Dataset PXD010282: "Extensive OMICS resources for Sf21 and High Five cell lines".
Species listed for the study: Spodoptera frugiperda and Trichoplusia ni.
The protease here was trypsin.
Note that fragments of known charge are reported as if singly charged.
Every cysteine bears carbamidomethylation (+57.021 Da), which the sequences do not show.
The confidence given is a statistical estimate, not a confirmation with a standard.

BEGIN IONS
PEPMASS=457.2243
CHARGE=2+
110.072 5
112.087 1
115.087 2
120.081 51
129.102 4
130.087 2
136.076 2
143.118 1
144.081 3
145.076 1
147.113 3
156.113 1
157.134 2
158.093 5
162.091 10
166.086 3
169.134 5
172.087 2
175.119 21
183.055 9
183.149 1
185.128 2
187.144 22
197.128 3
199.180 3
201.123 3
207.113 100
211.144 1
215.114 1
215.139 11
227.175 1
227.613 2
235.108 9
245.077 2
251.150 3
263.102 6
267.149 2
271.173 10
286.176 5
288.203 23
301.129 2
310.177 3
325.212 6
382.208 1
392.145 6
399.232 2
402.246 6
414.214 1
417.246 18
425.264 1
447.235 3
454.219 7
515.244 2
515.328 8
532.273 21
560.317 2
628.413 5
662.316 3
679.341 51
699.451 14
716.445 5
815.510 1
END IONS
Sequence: SFFDELR - high
Elemental formula: C42H60N10O13; Monoisotopic mass: 912.4341 Da; Matched intensity: 65%; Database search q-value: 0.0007; Residues the ladder does not order: S1-F2
Marked peaks: 207.11: a(2), 679.34: y(5), 120.08: Imm-F, 288.20: y(2), 175.12: y(1), 532.27: y(4), 417.25: y(3), 271.17: y(2)-NH3, 235.11: b(2), 392.15: int FDE, 263.10: int FD, 158.09: y(1)-NH3, 662.32: y(5)-NH3, 245.08: int DE, 515.24: y(4)-NH3, 399.23: y(3)-H2O, 112.09: Imm-R-NH3